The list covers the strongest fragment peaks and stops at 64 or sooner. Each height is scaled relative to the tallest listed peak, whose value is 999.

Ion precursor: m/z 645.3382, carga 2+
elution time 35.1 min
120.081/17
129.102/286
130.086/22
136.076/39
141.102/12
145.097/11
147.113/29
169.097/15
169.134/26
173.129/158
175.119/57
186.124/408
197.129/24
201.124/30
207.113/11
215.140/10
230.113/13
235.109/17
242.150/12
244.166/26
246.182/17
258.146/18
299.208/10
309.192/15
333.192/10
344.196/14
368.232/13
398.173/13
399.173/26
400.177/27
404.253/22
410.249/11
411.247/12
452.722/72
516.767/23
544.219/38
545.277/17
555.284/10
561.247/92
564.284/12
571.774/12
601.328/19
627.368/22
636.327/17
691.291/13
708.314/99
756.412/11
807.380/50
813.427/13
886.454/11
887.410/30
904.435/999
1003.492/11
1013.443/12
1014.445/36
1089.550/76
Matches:
#1 SIGKPVFPC[Carbamidomethyl]ER (0.99)
Molecular formula: C57H92N16O16S | Calculated mass: 1288.6598 Da | Error: +1.6 ppm | Share of listed intensity explained: 74% | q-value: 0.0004 | Neutral mass: 1288.662 Da | Stretches of unproven order: S1-I2, P8-E10
Peak labels: imm(F) 120.08, PV-CO internal 169.13, a_2 173.13, y_1 175.12, GK internal 186.12, PV internal 197.13, b_2 201.12, b_5^2 242.15, b_3 258.15, IGK internal 299.21, PVF internal 344.20, b_4-H2O 368.23, y_7^2 452.72, y_8^2 516.77, y_4-NH3 544.22, y_9^2 545.28, y_4 561.25, p-H2O^2 636.33, y_5-NH3 691.29, y_5 708.31, y_6 807.38, y_7-NH3 887.41, y_7 904.44, y_9 1089.55

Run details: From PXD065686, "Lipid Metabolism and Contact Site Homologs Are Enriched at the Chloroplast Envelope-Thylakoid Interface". Biological source: Lathyrus oleraceus. Experimental condition: material: chloroplast membrane fraction; extract: sucrose gradient membrane fraction, in-gel tryptic digest. Protein cleavage by trypsin. Analysis was carried out on Orbitrap Eclipse.